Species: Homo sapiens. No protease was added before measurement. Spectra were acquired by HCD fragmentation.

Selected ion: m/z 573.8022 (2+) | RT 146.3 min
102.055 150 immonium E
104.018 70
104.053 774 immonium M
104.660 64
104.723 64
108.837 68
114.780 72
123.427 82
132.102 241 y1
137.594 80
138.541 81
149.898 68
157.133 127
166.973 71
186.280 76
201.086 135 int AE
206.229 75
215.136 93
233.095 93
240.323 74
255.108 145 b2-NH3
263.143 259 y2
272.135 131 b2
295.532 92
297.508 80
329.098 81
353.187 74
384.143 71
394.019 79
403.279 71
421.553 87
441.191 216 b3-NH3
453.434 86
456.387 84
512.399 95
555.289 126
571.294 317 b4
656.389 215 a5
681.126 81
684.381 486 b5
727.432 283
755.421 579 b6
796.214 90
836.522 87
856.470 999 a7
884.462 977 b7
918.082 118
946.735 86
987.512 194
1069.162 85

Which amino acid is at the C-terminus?
Leucine or isoleucine (L/I).

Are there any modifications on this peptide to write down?
Modifications to report: none.

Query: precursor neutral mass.
1145.590 Da = 2 × (m/z − 1.00728).

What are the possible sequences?
- DRWLLAEML, high

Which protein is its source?
Eukaryotic translation initiation factor 3 subunit K (EIF3K, Q9UBQ5), residues 154 to 162.

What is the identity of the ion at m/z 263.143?
m/z 263.143 is identified as y2, representing the last 2 residues (ML), charge 1+.